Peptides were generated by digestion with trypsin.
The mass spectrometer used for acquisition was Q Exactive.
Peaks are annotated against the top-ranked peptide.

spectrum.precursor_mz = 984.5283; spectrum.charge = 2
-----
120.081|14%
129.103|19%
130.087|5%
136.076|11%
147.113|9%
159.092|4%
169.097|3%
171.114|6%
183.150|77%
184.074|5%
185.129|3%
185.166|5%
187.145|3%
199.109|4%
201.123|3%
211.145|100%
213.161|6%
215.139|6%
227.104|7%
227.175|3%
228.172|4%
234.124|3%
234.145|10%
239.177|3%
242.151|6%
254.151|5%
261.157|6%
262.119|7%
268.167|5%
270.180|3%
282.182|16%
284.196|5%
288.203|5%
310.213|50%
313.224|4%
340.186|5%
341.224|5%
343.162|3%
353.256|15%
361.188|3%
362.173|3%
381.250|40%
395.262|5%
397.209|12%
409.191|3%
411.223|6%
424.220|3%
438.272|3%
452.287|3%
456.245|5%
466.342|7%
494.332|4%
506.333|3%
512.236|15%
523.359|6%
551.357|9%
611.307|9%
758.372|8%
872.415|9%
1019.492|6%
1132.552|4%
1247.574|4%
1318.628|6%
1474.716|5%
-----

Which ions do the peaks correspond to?
  147.113 y1
  234.145 y2
  397.209 y3
  512.236 y4
  611.307 y5
  758.372 y6
  872.415 y7
  1019.492 y8
  1132.552 y9
  1318.628 y11
  1474.716 y13
  211.145 b2
  310.213 b3
  381.250 b4
  494.332 b5
  551.357 b6
  129.103 y1-H2O
  130.087 y1-NH3
  183.150 a2
  353.256 a4
  466.342 a5
  523.359 a6
  171.114 int. VA
  185.129 int. AL
  185.166 int. LV-CO
  213.161 int. LV
  234.124 int. FN-CO
  242.151 int. ALG
  262.119 int. FN
  270.180 int. LGV
  284.196 int. LVA
  343.162 int. GVAD
  361.188 int. NFV
  362.173 int. FVD
  120.081 imm F
  136.076 imm Y

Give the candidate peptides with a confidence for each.
PLVALGVADLFNFVDYSK (confident, 99%)

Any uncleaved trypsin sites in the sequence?
None were missed.

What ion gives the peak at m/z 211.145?
m/z 211.145 is b2: the first 2 residues (PL), charge 1+.

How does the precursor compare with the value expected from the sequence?
Referenced to the computed m/z of 984.5275, the error is +0.8 ppm.